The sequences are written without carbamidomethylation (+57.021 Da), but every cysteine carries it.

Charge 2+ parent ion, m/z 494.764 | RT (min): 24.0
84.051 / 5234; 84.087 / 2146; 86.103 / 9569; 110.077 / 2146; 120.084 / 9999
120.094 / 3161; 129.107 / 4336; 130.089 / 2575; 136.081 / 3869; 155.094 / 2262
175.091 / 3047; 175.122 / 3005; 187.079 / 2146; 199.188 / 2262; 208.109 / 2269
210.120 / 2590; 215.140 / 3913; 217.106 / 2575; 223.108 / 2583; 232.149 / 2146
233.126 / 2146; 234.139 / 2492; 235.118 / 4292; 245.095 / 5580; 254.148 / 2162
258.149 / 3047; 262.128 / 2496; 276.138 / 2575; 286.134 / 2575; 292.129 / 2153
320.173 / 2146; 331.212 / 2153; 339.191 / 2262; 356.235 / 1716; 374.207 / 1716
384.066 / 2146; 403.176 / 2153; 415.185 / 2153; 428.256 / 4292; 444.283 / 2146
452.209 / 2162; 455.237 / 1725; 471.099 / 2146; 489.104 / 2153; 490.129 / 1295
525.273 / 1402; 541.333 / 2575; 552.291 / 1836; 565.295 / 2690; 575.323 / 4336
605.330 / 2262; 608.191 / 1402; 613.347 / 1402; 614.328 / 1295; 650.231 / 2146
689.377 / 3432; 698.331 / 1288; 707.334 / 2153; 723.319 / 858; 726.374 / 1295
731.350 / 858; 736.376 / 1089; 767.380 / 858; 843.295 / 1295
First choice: EGLNFPVGR
ID confidence: 99%
Modified residues: none; Calculated mass: 987.5138 Da; Explained intensity: 19%; Backbone bonds with an ion: 7 of 8; Protein: Flagellum-specific ATP synthase (fliI, O07025); Position in protein: 88-96; Protein's organism: Helicobacter pylori; Residues the ladder does not order: E1-G2
Peak assignments: {"immonium F": 120.08, "y5": 575.32, "y4": 428.26, "y6": 689.38, "y1": 175.12, "y3": 331.21, "b2": 187.08, "y2": 232.15}

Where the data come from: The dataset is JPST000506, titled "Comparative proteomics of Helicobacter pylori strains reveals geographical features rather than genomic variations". Experimental condition: organism: Helicobacter pylori. Proteins were subjected to digestion with trypsin.